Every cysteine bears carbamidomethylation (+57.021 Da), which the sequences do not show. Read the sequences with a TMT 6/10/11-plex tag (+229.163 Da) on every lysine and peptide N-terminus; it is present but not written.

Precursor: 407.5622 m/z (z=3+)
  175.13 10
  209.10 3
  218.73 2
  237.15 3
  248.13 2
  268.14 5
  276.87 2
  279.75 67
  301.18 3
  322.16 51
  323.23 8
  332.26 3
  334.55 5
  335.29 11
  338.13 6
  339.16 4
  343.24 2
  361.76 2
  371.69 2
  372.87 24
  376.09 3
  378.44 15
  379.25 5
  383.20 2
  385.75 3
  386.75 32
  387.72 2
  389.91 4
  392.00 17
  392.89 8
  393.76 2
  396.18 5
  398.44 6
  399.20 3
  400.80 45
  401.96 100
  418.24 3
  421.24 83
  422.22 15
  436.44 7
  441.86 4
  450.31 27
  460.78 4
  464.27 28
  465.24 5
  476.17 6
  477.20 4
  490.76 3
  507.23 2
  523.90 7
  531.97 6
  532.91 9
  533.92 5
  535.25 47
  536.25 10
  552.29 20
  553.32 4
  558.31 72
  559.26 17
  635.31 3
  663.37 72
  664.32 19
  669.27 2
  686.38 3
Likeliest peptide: AYAQHVFR (confidence 0.99)
Monoisotopic mass: 1219.6665 Da
Share of listed intensity explained: 61%
Bonds covered: 7 of 7
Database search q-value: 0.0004
Organism: Mus musculus
Measured neutral mass: 1219.665 Da
Residues whose order the peaks leave open: none
Peak annotations: 175.13 -> y1 | 279.75 -> y4(2+) | 301.18 -> b1 | 322.16 -> y2 | 400.80 -> b5(2+) | 421.24 -> y3 | 422.22 -> y3 iso1 | 450.31 -> b6(2+) | 460.78 -> y7(2+) | 464.27 -> b2 | 465.24 -> b2 iso1 | 535.25 -> b3 | 536.25 -> b3 iso1 | 558.31 -> y4 | 559.26 -> y4 iso1 | 663.37 -> b4 | 664.32 -> b4 iso1 | 686.38 -> y5

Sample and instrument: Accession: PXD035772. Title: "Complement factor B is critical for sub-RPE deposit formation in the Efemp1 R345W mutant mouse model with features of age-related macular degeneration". The sample is from Mus musculus. Proteolytic enzyme: trypsin. MS2 spectra: CID, acquired on Orbitrap Fusion Lumos. Fragment m/z values are accurate only to about 0.5.